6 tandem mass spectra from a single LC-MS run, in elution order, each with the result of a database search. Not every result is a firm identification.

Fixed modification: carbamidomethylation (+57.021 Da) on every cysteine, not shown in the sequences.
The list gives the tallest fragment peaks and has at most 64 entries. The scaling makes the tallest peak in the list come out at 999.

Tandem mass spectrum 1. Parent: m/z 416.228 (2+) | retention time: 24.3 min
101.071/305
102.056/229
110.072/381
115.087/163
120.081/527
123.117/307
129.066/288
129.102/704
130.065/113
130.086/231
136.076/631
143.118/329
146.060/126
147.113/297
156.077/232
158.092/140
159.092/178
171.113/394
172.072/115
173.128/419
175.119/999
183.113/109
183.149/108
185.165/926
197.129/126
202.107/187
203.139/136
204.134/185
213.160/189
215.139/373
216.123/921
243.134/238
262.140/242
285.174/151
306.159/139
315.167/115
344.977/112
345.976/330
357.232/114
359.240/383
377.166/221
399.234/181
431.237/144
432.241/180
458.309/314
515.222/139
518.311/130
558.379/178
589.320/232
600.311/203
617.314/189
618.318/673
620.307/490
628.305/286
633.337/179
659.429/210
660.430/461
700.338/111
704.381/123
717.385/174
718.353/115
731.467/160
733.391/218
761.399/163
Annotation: 102.056 [imm. E], 129.102 [y1-H2O], 130.086 [y1-NH3], 147.113 [y1], 215.139 [a2], 243.134 [b2], 262.140 [y2], 377.166 [y3], 589.320 [y5]
What it could be: {"LELVDDK": 0.85}
Share of listed intensity explained: 16%
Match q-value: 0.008
Source protein: Threonine--tRNA ligase (thrS, P9WFT5)
Residues: 169-175
Organism: Mycobacterium tuberculosis
Measured neutral mass: 830.441 Da

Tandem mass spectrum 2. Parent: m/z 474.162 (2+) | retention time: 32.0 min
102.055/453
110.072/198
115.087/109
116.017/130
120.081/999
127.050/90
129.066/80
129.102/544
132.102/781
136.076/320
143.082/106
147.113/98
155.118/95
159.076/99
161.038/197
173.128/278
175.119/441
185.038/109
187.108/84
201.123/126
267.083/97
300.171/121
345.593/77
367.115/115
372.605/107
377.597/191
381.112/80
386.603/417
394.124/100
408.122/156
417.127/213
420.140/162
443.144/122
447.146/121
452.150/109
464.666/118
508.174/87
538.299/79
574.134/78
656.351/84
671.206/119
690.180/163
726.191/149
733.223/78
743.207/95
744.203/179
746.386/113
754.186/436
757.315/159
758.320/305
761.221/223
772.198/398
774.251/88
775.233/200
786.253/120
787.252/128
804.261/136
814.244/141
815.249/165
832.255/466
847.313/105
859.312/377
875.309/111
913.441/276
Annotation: no ion series assigned
What it could be: unassigned
Measured neutral mass: 946.309 Da

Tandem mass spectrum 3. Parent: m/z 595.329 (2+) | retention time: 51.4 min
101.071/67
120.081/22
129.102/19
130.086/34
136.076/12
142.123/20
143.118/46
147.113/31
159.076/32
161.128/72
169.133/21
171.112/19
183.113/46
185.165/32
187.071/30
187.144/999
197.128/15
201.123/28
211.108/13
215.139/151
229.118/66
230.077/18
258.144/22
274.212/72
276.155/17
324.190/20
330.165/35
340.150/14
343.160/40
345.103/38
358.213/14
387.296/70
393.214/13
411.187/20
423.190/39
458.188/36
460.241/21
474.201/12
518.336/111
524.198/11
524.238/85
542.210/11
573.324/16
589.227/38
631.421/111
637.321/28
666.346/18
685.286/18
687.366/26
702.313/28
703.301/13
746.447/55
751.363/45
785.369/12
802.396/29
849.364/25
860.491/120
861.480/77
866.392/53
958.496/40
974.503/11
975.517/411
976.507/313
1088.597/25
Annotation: no ion series assigned
What it could be: unassigned
Measured neutral mass: 1188.643 Da

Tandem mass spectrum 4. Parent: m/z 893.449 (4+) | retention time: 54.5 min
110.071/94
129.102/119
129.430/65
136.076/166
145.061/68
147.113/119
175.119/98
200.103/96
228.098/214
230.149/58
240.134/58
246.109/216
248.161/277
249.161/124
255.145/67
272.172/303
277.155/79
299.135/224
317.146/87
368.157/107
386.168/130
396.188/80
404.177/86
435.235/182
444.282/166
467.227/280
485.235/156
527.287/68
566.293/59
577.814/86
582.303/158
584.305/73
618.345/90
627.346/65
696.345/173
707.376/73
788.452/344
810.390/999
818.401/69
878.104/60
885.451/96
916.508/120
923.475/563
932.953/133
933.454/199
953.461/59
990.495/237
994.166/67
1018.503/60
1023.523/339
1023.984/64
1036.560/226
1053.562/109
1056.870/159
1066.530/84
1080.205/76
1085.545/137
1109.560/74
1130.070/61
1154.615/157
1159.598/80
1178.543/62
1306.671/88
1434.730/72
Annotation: no ion series assigned
What it could be: none found
Measured neutral mass: 3569.767 Da

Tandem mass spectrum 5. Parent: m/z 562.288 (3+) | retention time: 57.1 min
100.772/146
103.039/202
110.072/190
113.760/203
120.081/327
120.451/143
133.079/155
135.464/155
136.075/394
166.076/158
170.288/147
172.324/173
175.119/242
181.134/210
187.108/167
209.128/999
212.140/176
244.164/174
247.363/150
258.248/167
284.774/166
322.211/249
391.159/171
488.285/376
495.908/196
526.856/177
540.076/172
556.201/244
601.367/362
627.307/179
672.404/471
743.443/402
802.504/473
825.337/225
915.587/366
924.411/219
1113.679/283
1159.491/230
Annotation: 110.072 [imm. H], 175.119 [y1], 488.285 [y4], 556.201 [b5], 601.367 [y5], 672.404 [y6], 743.443 [y7], 825.337 [b8-H2O], 924.411 [b9-H2O]
What it could be: {"HSDDTLSSVAALIAER": 0.90}
Share of listed intensity explained: 28%
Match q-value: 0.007
Source protein: Histidinol-phosphate aminotransferase (hisC, P9WML7)
Residues: 277-292
Organism: Mycobacterium tuberculosis
Measured neutral mass: 1683.842 Da

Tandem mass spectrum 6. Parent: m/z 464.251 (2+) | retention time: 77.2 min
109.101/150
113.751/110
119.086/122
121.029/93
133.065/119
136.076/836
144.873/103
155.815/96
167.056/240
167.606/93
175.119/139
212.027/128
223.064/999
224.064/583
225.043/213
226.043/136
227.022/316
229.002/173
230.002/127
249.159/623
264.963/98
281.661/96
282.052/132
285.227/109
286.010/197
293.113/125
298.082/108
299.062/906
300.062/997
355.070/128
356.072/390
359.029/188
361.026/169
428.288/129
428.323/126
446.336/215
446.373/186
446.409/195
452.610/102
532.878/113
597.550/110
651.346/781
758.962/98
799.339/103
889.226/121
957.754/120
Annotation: no ion series assigned
What it could be: not identified
Measured neutral mass: 926.487 Da

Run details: The study covers Homo sapiens and Mycobacterium tuberculosis H37Rv. Sample conditions: material: exhaled breath condensate; extract: total protein, trypsin digest. Digestion of the proteins employed trypsin. Recorded on Q Exactive HF-X.